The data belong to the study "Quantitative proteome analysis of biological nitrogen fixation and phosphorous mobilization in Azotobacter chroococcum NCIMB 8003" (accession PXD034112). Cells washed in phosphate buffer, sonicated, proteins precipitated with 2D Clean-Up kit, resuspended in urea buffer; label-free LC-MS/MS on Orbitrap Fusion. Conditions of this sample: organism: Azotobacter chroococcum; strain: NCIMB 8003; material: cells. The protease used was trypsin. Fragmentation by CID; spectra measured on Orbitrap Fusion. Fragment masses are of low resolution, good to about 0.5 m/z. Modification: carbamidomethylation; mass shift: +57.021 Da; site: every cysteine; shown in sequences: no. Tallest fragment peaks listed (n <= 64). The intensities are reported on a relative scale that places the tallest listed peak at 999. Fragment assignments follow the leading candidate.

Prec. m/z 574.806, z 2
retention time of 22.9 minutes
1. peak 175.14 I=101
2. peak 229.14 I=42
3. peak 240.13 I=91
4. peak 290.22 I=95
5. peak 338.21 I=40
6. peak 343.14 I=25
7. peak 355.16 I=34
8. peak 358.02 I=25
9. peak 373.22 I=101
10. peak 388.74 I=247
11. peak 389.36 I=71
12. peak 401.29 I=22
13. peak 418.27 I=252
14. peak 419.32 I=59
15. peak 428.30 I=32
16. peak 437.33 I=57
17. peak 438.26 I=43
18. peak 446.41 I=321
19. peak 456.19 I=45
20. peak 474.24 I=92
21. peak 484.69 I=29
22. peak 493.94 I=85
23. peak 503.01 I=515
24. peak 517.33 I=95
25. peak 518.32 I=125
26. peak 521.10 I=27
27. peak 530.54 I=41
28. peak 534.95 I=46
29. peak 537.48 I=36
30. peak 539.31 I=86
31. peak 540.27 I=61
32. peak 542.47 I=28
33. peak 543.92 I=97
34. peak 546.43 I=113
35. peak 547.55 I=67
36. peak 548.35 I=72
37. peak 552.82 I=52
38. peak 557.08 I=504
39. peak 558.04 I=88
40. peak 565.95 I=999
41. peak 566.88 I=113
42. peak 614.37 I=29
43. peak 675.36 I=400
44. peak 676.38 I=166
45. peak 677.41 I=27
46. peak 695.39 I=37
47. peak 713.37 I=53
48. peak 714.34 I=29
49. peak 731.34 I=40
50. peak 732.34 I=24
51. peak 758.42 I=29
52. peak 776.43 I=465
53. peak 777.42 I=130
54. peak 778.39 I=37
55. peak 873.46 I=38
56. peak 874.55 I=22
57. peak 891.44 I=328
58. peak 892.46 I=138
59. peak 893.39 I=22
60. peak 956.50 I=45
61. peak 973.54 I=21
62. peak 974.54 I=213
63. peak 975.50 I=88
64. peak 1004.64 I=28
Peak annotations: y1 175.14, b3-H2O 240.13, y2 290.22, y6++ 338.21, b4-H2O 355.16, b4 373.22, y7++ 388.74, y3-NH3 401.29, y3 418.27, y3 M+1 419.32, y8++ 446.41, b5-H2O 456.19, b5 474.24, y9-H2O++ 493.94, y9++ 503.01, y4 517.33, y10++ 546.43, precursor-H2O++ 565.95, b7-H2O 614.37, y6 675.36, y6 M+1 676.38, b8-H2O 713.37, b8-H2O M+1 714.34, b8 731.34, b8 M+1 732.34, y7-H2O 758.42, y7 776.43, y7 M+1 777.42, y8-H2O 873.46, y8-H2O M+1 874.55, y8 891.44, y8 M+1 892.46, b10-H2O 956.50, b10 974.54, b10 M+1 975.50, y9 1004.64
Interpretation: GSLDTTGVKDR (0.99)
Mods: none; Share of listed intensity explained: 74%; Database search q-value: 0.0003; Order not shown by the fragments: T6-G7